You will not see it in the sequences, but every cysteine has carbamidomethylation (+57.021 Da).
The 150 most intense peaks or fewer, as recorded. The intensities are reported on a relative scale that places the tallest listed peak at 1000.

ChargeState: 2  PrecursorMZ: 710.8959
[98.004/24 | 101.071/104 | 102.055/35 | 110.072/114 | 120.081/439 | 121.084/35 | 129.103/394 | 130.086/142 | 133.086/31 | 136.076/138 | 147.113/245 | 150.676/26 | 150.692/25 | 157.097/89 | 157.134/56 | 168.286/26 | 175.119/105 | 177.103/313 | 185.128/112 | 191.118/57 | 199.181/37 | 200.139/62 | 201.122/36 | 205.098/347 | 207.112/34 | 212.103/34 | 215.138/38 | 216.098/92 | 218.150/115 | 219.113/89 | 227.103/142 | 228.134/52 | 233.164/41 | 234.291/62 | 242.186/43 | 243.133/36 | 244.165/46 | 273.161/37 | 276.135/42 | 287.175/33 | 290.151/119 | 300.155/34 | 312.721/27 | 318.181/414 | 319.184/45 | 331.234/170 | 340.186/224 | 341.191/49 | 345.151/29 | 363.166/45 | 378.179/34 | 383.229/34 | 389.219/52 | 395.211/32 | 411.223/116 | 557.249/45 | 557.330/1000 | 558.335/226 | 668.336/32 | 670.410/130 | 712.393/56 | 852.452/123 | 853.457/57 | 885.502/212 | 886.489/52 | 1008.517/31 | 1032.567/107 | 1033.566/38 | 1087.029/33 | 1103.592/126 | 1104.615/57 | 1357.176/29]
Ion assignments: y1+ +K at 147.11; y2+ +A at 218.15; y3+ +L at 331.23; y5+ +PE at 557.33; y6+ +I at 670.41; y8+ +SQ at 885.50; y9+ +F at 1032.57; b2+ +GF at 205.10; b3+ +I at 318.18; b4+ +A at 389.22; y1-H2O+ at 129.10; y1-NH3+ at 130.09; y2-H2O+ at 200.14; y2-NH3+ at 201.12; a2+ at 177.10; int. IA-CO at 157.13; int. IA at 185.13; int. AF-CO at 191.12; int. EL-CO at 215.14; int. SQ at 216.10; int. AF at 219.11; int. PE at 227.10; int. EL at 243.13; int. IPE at 340.19; int. FSQ at 363.17; int. PELA at 411.22; immonium Q at 101.07; immonium E at 102.06; immonium F at 120.08; immonium F iso1 at 121.08; b3+ iso1 at 319.18; int. IPE iso1 at 341.19; y5+ iso1 at 558.34; y9+ iso1 at 1033.57
Interpretation: GFIAFSQIPELAK [0.99]
Chemical formula: C68H105N15O18
Calculated mass: 1419.7762 Da
Precursor mass error: +0.7 ppm
Explained intensity: 74%
Bond coverage: 9 of 12
Source protein: Lysosomal acid lipase/cholesteryl ester hydrolase (LIPA, P38571)
Location: 180-192
Protein's organism: Homo sapiens

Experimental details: Sampled organism(s): Homo sapiens. Experimental condition: material: lung tissue; clinical group: lung squamous cell carcinoma tumor; method: label-free LC-MS/MS, Q Exactive, basic reversed-phase fractionation; fraction: bRPLC fraction 12. Fragmentation by HCD.